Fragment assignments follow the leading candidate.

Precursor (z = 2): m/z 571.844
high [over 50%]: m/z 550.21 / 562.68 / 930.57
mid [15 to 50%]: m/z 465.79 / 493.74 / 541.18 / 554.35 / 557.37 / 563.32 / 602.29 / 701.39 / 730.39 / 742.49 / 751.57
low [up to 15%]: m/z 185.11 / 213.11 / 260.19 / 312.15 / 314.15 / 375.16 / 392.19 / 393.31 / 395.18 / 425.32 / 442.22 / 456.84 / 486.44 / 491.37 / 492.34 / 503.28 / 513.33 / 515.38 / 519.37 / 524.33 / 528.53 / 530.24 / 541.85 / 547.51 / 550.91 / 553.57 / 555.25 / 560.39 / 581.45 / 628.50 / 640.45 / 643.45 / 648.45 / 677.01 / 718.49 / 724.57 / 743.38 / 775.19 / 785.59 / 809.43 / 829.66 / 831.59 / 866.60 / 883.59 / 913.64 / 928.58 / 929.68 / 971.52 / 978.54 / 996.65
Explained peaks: 185.11 = a2, 213.11 = b2, 260.19 = y2, 314.15 = b3, 395.18 = b4-H2O, 465.79 = y8++, 503.28 = y4, 513.33 = a5, 515.38 = y9++, 524.33 = b5-NH3, 541.18 = b5, 562.68 = p-H2O++, 602.29 = y5, 640.45 = b6, 730.39 = y6, 829.66 = y7, 866.60 = b8-NH3, 883.59 = b8, 913.64 = y8-NH3, 930.57 = y8, 978.54 = b9-H2O, 996.65 = b9
Possible sequences: {"LVTVQVNELK": "99%"}
Elemental formula: C51H91N13O16
Explained intensity: 47%
Bonds covered: 8 of 9
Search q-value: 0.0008
From protein: RQC P-site tRNA stabilizing factor (rqcP, P37557)
Taxon: Bacillus subtilis
Measured neutral mass: 1141.673 Da
Residues the ladder does not order: N7-E8

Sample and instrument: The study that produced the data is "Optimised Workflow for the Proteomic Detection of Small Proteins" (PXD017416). The biological source of the sample is Bacillus subtilis subsp. subtilis str. 168. The sample: strain: 168 trp+; material: cells; extract: Lys-C digest; method: LTQ Orbitrap Elite, CID. Fragmentation by CID. Fragment m/z values are accurate only to about 0.5.